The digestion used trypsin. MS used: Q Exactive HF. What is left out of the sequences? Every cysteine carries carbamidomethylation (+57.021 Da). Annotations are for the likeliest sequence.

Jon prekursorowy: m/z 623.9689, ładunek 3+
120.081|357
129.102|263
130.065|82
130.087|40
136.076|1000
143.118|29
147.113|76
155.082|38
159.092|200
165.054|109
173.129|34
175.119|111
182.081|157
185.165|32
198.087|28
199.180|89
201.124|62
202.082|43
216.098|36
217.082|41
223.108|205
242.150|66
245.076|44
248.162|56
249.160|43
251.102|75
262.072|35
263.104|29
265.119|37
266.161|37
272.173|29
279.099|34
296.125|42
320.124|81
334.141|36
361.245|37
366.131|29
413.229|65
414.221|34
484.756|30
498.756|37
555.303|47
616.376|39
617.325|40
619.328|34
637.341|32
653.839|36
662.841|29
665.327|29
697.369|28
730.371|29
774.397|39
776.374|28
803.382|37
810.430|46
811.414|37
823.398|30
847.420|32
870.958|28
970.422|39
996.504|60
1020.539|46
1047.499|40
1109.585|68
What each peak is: 120.081: F immonium; 136.076: Y immonium; 159.092: W immonium; 182.081: y1; 198.087: QS-H2O internal; 202.082: SN internal; 216.098: QS internal; 223.108: SY-CO internal; 242.150: LQ internal; 251.102: SY internal; 266.161: b2; 279.099: y2-NH3; 296.125: y2; 366.131: y3-NH3; 413.229: b3; 498.756: b8^2; 555.303: b9^2; 619.328: b10^2; 653.839: b11-H2O^2; 662.841: b11^2; 697.369: PSVNWL internal; 810.430: b7; 996.504: b8; 1109.585: b9
Shortlist: {"KHFPSVNWLQSYSNY": "99%"}
Elemental formula: C88H120N22O24
Precursor mass error: +0.2 ppm
Cleavages seen: 9 of 14
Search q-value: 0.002
Cleavage: one end was not made by the enzyme
Residues the ladder does not order: K1-H2, P4-N7, Y12-S13